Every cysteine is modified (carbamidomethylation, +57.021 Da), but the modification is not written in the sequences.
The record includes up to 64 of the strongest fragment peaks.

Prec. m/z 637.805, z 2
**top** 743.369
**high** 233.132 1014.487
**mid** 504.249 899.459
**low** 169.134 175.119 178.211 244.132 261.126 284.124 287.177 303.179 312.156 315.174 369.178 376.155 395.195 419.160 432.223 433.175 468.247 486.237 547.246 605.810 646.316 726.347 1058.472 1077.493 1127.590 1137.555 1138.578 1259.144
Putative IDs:
1) M[+15.9949]IDGVPVDEQR (firm, 99%)
Chemical formula: C52H87N15O20S | Intensity explained: 84% | Bond coverage: 9 of 10 | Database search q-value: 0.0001 | Organism: Trichoplusia ni | Order taken from the database: M1-I2
Explained peaks:
| m/z | ion |
|---|---|
| 175.12 | y(1) |
| 303.18 | y(2) |
| 432.22 | y(3) |
| 547.25 | y(4) |
| 646.32 | y(5) |
| 743.37 | y(6) |
| 899.46 | y(8) |
| 1014.49 | y(9) |
| 261.13 | b(2) |
| 376.16 | b(3) |
| 433.18 | b(4) |
| 726.35 | y(6)-NH3 |
| 312.16 | b(3)-CH4SO |
| 369.18 | b(4)-CH4SO |
| 468.25 | b(5)-CH4SO |
| 233.13 | a(2) |
| 605.81 | parent-CH4SO++ |

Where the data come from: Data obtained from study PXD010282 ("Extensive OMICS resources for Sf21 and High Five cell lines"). The study's record names Spodoptera frugiperda and Trichoplusia ni. Experimental condition: strain: High Five; material: cells; extract: tryptic peptides, high pH reversed-phase prefractionated; method: MaxQuant Andromeda peak list, HCD FTMS. The digestion used trypsin. Processing: isotope clusters collapsed and converted to charge 1; other peaks left as measured.